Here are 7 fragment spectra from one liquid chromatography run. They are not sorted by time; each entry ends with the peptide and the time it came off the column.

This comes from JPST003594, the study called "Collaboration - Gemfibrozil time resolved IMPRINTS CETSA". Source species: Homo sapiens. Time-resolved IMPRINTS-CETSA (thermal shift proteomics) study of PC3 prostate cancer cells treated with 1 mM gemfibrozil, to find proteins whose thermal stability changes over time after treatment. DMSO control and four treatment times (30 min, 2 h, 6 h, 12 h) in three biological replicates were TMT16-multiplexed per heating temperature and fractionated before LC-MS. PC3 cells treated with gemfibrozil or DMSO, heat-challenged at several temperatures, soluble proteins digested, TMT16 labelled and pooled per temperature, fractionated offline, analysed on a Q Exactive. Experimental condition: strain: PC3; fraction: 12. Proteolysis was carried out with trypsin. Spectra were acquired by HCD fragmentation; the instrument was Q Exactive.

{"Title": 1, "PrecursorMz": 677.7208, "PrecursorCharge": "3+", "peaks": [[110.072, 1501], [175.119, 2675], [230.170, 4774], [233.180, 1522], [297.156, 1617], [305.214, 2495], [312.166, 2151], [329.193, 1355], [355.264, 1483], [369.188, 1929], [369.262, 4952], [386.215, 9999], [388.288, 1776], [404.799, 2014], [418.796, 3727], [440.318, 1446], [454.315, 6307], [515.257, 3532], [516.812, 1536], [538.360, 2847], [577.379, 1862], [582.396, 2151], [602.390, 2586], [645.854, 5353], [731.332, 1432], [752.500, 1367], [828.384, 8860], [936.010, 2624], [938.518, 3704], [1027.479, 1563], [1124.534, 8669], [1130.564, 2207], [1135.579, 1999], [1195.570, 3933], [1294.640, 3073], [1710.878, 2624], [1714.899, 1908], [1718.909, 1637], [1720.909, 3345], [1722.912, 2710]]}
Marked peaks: 175.119 [y1 +R], 329.193 [y3 +PG], 386.215 [y4 +G], 515.257 [y5 +E], 731.332 [y7 +SE], 828.384 [y8 +P], 1027.479 [y10 +AQ], 1124.534 [y11 +P], 1195.570 [y12 +A], 1294.640 [y13 +V], 369.262 [b1++ +(tmtpro)-K(tmtpro)], 418.796 [b2++ +V], 454.315 [b3++ +A], 538.360 [b5++ +PA], 602.390 [b6++ +Q], 312.166 [y3-NH3], 369.188 [y4-NH3], 297.156 [internal PAQ], 305.214 [cleaved tag]
Peptide candidates:
#1 (tmtpro)-K(tmtpro)VAPAQPSEEGPGR: secure
RT (min): 31.6

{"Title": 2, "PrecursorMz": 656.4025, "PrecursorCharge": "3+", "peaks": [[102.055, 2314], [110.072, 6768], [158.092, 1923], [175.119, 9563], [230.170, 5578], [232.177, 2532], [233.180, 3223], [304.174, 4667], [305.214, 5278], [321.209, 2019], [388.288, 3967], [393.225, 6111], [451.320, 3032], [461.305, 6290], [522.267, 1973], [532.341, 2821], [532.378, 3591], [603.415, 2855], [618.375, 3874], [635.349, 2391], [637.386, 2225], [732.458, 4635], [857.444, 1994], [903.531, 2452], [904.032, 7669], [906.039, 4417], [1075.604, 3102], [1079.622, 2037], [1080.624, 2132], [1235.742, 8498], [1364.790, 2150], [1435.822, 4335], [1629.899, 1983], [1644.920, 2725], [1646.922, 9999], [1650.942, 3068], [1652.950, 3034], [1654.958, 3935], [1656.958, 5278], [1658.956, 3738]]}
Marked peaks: 175.119 [y1 +R], 393.225 [y3 +AF], 522.267 [y4 +E], 635.349 [y5 +I], 1235.742 [y8 +PAK(tmtpro)], 618.375 [y8++], 1364.790 [y9 +E], 1435.822 [y10 +A], 532.378 [b2 +VK(tmtpro)], 603.415 [b3 +A], 732.458 [b4 +E], 158.092 [y1-NH3], 304.174 [y2-H2O], 102.055 [imm. E], 305.214 [cleaved tag]
Peptide candidates:
#1 VK(tmtpro)AEPAK(tmtpro)IEAFR: secure
RT (min): 36.7

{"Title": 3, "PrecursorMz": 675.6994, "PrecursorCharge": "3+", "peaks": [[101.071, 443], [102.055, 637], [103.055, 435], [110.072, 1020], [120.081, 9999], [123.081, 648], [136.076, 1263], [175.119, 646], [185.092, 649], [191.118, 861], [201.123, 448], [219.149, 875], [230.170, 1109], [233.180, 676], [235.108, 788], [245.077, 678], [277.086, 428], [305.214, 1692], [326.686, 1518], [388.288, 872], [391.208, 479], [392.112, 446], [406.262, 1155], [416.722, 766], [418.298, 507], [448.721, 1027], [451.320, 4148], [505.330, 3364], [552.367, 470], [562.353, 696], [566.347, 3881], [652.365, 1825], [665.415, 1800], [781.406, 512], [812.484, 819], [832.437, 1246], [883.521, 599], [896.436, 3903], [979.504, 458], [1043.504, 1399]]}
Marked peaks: 451.320 [y1 +K(tmtpro)], 566.347 [y2 +D], 665.415 [y3 +V], 812.484 [y4 +F], 883.521 [y5 +A], 406.262 [b1 +(tmtpro)-T], 505.330 [b2 +V], 652.365 [b3 +M(ox)], 781.406 [b4 +E], 896.436 [b5 +N(deam)], 1043.504 [b6 +F], 832.437 [b5-CH4SO], 979.504 [b6-CH4SO], 245.077 [internal EN(deam)], 277.086 [internal M(ox)E], 392.112 [internal M(ox)EN(deam)], 102.055 [imm. E], 120.081 [imm. F], 305.214 [cleaved tag]
Peptide candidates:
#1 (tmtpro)-TVM(ox)EN(deam)FVAFVDK(tmtpro): secure
RT (min): 65.1

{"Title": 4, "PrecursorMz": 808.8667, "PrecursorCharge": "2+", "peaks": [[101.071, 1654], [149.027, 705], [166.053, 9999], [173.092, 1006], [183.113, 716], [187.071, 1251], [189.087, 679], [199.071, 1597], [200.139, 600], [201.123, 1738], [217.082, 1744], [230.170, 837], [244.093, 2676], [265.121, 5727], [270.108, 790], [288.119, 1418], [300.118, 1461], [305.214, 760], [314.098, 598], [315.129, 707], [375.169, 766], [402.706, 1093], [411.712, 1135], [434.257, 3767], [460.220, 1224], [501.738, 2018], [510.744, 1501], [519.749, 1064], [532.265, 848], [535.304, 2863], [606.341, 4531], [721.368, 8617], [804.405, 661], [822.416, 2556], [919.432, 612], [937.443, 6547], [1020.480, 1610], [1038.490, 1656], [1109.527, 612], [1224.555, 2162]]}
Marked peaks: 166.053 [y1 +M(ox)], 265.121 [y2 +V], 434.257 [b1 +(tmtpro)-E], 535.304 [b2 +T], 606.341 [b3 +A], 721.368 [b4 +D], 822.416 [b5 +T], 937.443 [b6 +D], 1038.490 [b7 +T], 1109.527 [b8 +A], 1224.555 [b9 +D], 201.123 [y2-CH4SO], 375.169 [y3-H2O], 804.405 [b5-H2O], 919.432 [b6-H2O], 1020.480 [b7-H2O], 173.092 [internal TA], 187.071 [internal AD], 189.087 [internal DT-CO], 199.071 [internal DT-H2O], 217.082 [internal DT], 244.093 [internal DQ], 270.108 [internal TAD-H2O], 288.119 [internal TAD], 315.129 [internal ADQ], 101.071 [imm. Q], 305.214 [cleaved tag]
Peptide candidates:
#1 (tmtpro)-ETADTDTADQVM(ox): secure
RT (min): 37.0

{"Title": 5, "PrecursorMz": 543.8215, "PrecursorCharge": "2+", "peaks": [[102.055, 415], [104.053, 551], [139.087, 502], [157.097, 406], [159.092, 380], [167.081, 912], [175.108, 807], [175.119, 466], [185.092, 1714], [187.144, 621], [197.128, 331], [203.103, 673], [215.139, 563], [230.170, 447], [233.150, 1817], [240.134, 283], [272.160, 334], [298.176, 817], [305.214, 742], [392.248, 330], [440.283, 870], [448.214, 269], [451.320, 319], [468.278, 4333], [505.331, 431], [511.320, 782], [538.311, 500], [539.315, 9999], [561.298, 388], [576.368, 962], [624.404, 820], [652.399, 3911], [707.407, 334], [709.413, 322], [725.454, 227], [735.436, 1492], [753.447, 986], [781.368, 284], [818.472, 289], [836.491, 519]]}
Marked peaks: 233.150 [y2 +TL], 468.278 [b1 +(tmtpro)-Y], 539.315 [b2 +A], 652.399 [b3 +L], 753.447 [b4 +T], 215.139 [y2-H2O], 735.436 [b4-H2O], 836.491 [b5-H2O], 440.283 [a1], 511.320 [a2], 624.404 [a3], 725.454 [a4], 175.108 [internal TT-CO], 185.092 [internal TT-H2O], 203.103 [internal TT], 305.214 [cleaved tag]
Peptide candidates:
#1 (tmtpro)-YALTTTL: probable
RT (min): 60.7

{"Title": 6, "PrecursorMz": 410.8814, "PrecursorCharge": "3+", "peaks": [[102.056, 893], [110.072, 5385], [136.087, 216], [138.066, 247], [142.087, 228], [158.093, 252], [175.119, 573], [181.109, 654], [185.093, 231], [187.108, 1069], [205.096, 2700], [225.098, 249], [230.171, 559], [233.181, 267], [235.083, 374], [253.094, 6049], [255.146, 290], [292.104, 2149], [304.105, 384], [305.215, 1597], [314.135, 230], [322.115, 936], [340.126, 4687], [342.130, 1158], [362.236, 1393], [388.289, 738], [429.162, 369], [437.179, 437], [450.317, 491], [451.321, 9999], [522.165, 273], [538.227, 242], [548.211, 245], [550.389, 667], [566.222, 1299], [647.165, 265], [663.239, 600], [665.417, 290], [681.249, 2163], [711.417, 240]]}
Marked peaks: 451.321 [y1 +K(tmtpro)], 550.389 [y2 +V], 665.417 [y3 +D], 253.094 [b2 +HD], 340.126 [b3 +S], 437.179 [b4 +P], 566.222 [b5 +E], 681.249 [b6 +D], 235.083 [b2-H2O], 322.115 [b3-H2O], 548.211 [b5-H2O], 663.239 [b6-H2O], 225.098 [a2], 538.227 [a5], 185.093 [internal SP], 314.135 [internal SPE], 342.130 [internal PED], 429.162 [internal DSPE], 102.056 [imm. E], 110.072 [imm. H], 305.215 [cleaved tag]
Peptide candidates:
#1 HDSPEDVK(tmtpro): secure
RT (min): 22.5

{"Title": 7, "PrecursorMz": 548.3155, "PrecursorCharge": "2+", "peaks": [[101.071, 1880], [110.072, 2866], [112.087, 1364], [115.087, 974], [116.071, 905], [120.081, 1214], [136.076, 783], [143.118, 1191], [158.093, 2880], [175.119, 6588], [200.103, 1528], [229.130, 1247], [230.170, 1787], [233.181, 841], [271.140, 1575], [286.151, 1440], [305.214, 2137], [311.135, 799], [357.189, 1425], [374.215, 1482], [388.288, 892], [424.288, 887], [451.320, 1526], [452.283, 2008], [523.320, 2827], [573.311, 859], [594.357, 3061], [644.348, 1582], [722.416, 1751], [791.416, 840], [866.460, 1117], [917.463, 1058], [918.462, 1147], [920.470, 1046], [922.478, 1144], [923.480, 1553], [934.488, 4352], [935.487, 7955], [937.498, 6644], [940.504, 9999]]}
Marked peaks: 175.119 [y1 +R], 374.215 [y4 +AGA], 573.311 [y6 +AQ], 644.348 [y7 +A], 452.283 [b1 +(tmtpro)-F], 523.320 [b2 +A], 594.357 [b3 +A], 722.416 [b4 +Q], 158.093 [y1-NH3], 229.130 [y2-NH3], 286.151 [y3-NH3], 357.189 [y4-NH3], 424.288 [a1], 200.103 [internal AGA], 271.140 [internal AAQ], 101.071 [imm. Q], 112.087 [imm. R-NH3], 120.081 [imm. F], 305.214 [cleaved tag]
Peptide candidates:
#1 (tmtpro)-FAAQAGAR: secure
RT (min): 31.3